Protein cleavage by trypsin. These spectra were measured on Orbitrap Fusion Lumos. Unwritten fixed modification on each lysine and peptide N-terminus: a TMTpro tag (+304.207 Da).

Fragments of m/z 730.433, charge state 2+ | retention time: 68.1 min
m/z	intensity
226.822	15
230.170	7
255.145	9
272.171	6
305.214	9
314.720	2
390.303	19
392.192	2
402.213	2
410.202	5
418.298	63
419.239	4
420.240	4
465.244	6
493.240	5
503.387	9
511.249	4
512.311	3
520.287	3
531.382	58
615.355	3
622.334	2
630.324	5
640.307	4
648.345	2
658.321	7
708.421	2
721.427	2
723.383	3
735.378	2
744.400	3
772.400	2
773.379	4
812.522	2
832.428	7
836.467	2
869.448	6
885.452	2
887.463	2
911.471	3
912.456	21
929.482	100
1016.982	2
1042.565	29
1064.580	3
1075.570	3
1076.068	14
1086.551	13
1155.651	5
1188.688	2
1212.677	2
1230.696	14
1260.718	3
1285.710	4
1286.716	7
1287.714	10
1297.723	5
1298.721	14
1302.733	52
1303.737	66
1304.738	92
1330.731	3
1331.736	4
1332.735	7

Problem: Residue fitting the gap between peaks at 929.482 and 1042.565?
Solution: Measured gap 113.083 versus residue mass 113.084: a match to leucine or isoleucine (L/I).

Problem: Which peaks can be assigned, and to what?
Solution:
929.482  y8
418.298  b1
531.382  b2
1042.565  y9
912.456  y8-NH3
390.303  a1
255.145  y2-NH3
503.387  a2
305.214  cleaved tag
832.428  y7
658.321  int. PPSQTF
272.171  y2
465.244  y8++
410.202  int. PPSQ
511.249  int. PPSQT
419.239  y3
520.287  y4
911.471  y8-H2O
402.213  y3-NH3
812.522  b5
735.378  y6
721.427  p-H2O++
1188.688  b8
648.345  y5

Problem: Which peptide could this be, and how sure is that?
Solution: LIPPSQTFPR (firm)